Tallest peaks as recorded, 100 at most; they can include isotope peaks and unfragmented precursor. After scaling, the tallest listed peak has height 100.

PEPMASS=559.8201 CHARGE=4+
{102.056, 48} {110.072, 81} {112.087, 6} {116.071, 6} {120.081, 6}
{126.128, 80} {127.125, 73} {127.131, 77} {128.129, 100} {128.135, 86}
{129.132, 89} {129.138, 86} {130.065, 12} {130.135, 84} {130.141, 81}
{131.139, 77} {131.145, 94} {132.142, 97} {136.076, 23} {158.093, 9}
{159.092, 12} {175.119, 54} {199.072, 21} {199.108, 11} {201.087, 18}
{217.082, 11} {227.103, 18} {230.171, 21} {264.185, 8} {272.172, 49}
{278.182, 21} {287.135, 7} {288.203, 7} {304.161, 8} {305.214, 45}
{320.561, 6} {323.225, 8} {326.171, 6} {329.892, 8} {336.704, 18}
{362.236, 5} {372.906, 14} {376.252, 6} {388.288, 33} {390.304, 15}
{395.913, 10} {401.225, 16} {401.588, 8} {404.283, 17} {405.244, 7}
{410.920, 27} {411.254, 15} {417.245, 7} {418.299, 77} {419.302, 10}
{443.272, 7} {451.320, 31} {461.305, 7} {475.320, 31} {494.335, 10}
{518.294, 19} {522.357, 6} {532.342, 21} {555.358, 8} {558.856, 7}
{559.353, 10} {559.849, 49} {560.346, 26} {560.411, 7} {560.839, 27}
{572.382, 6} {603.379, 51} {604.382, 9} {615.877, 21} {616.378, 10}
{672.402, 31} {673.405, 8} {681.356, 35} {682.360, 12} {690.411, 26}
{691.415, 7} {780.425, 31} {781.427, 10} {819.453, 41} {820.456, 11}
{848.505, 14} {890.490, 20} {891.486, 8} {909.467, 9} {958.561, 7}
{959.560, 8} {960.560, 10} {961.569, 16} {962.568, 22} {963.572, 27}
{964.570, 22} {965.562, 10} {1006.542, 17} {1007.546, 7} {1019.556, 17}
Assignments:
175.119  y1 +R
304.161  y2 +E
417.245  y3 +I
518.294  y4 +T
681.356  y5 +Y
780.425  y6 +V
909.467  y7 +E
418.299  b1 +[TMTpro]-L
555.358  b2 +H
278.182  b2++
494.335  b3++ +K[TMTpro]
329.892  b3+++
372.906  b4+++ +E
615.877  b5++ +N
410.920  b5+++
443.272  b6+++ +P
158.093  y1-NH3
287.135  y2-NH3
390.304  a1
326.171  int PEV
102.056  Imm-E
110.072  Imm-H
112.087  Imm-R-NH3
136.076  Imm-Y
305.214  whole tag
126.128  tag reporter
127.125  tag reporter
127.131  tag reporter
128.129  tag reporter
128.135  tag reporter
129.132  tag reporter
129.138  tag reporter
130.135  tag reporter
130.141  tag reporter
131.139  tag reporter
131.145  tag reporter
132.142  tag reporter
411.254  b5+++ isotope
419.302  b1 isotope
616.378  b5++ isotope
682.360  y5 isotope
781.427  y6 isotope
Likeliest peptide: [TMTpro]-LHK[TMTpro]ENPEVYTIER
Chance of being right: 0.99
PTMs: a TMTpro tag on the N-terminus and a TMTpro tag on K3; Formula: C88[13C]14H164N22[15N]4O29; Precursor mass error: +0.2 ppm; Observed mass: 2235.251 Da; Residues whose order the peaks leave open: none

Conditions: The origin of the sample is Arabidopsis thaliana. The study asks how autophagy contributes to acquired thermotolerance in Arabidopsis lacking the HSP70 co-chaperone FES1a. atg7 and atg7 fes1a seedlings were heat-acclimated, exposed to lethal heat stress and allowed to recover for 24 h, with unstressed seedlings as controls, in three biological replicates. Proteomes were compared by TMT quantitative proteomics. Sample details: material: seedlings; medium: MS solid medium. The peptides result from digestion with trypsin. Note that the data were acquired on Q Exactive HF with HCD fragmentation.